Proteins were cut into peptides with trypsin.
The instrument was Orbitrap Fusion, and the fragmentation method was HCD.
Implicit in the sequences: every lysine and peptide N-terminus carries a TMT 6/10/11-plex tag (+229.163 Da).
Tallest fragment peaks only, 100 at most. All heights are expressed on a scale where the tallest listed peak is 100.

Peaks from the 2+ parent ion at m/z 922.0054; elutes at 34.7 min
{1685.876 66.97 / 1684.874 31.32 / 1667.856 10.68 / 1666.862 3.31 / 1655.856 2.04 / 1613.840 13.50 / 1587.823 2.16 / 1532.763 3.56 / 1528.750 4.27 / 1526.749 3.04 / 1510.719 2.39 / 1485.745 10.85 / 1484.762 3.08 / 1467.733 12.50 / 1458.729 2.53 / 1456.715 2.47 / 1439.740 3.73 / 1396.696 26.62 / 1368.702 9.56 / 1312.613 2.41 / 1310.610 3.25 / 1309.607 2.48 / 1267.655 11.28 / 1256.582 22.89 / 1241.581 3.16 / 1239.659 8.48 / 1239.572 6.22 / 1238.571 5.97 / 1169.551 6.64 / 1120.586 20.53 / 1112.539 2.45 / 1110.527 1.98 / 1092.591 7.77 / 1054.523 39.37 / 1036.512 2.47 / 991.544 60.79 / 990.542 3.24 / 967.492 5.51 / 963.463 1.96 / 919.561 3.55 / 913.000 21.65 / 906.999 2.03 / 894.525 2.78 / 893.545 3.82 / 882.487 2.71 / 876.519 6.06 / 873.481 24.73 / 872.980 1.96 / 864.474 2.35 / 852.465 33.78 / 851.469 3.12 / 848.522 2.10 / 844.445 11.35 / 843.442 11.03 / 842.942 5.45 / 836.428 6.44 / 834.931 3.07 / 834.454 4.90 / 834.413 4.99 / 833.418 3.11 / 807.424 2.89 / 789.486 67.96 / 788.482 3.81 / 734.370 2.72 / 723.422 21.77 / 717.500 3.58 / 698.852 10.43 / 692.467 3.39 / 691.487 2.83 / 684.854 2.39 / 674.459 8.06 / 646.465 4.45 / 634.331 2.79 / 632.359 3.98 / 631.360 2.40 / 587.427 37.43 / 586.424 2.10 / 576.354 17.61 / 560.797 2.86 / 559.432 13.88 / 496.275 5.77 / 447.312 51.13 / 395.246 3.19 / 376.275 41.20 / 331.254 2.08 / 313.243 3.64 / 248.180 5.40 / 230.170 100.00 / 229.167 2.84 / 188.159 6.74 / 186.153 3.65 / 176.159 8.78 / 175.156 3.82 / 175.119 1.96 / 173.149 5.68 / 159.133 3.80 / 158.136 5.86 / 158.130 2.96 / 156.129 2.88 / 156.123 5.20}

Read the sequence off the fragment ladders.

The precursor at m/z 922.0054 with charge 2+ has a neutral mass of 1841.996 Da.

y-ion series, C-terminus onward, starting at 19.018 (water plus a proton):
y1 376.275: +357.257 = K(+229.16)
y2 447.312: +71.037 = A
y3 576.354: +129.042 = E
y4 723.422: +147.068 = F
y5 852.465: +129.043 = E
y6 967.492: +115.027 = D
y7 1054.523: +87.031 = S
y8 1169.551: +115.028 = D
y9 1256.582: +87.031 = S
Gap from the last y ion to MH+: 586.42 = K(+229.16) with the terminal +229.16

b series, N-terminal end first, starting from the mass of a proton (1.007):
b1 587.427: +586.420 = K(+229.16) with the terminal +229.16
b2 674.459: +87.032 = S
b3 789.486: +115.027 = D
b4 876.519: +87.033 = S
b5 991.544: +115.025 = D
b6 1120.586: +129.042 = E
b7 1267.655: +147.069 = F
b8 1396.696: +129.041 = E
b9 1467.733: +71.037 = A
Step from the last b ion to MH+ less water: 357.26 = K(+229.16)

This spectrum was matched to KSDSDEFEAK, which has a computed mass of 1841.998 Da.

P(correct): 0.99
Peak assignments:
tag ion	230.170
y1	376.275
y2	447.312
b5++	496.275
a1	559.432
b6++	560.797
y3	576.354
b1	587.427
b7++	634.331
a2	646.465
b2	674.459
b8++	698.852
y4	723.422
b9++	734.370
b3	789.486
y5-H2O	834.454
a4	848.522
y5	852.465
b4	876.519
p-H2O++	913.000
y6	967.492
b5	991.544
y7-H2O	1036.512
y7	1054.523
a6	1092.591
b6	1120.586
y8	1169.551
y9-H2O	1238.571
y9-H2O isotope	1239.572
a7	1239.659
y9	1256.582
b7	1267.655
a8	1368.702
b8	1396.696
a9	1439.740
b9	1467.733